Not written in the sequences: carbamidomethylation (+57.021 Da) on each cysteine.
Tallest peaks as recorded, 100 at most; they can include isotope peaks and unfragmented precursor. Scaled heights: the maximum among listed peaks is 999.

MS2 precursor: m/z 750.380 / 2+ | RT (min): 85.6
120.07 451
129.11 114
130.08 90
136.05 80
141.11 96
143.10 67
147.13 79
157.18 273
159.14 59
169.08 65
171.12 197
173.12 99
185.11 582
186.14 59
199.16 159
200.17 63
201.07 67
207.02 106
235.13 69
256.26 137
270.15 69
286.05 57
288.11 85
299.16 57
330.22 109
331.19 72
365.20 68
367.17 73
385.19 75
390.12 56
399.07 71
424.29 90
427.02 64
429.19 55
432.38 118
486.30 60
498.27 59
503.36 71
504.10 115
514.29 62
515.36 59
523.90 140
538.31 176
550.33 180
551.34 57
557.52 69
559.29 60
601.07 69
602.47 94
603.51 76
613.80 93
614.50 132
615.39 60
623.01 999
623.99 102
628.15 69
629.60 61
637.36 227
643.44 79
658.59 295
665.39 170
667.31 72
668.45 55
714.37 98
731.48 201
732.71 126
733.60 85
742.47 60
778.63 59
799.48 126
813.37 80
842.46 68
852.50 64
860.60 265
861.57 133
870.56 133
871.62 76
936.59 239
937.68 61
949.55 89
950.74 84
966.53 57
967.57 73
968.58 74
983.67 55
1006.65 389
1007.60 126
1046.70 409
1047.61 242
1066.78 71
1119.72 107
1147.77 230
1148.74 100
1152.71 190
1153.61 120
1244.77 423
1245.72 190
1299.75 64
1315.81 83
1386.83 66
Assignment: ISFSEWLVNNYK, firm
Monoisotopic mass: 1498.7456 Da
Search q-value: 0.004
Ions assigned: imm(F) (120.07), y7 (936.59), y5 (637.36), y9 (1152.71), y4 (538.31), y9+i (1153.61), y1-H2O (129.11), b3-H2O (330.22), a2 (173.12), y3 (424.29), imm(Y) (136.05), y1 (147.13), b2 (201.07), y11 (1386.83), y10 (1299.75), y7+i (937.68), imm(W) (159.14)

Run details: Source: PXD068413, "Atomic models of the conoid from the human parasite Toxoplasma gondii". The sample was taken from Toxoplasma gondii. The digest was prepared with trypsin. Run on Orbitrap Eclipse. The fragment scans are low resolution (about ±0.5 m/z).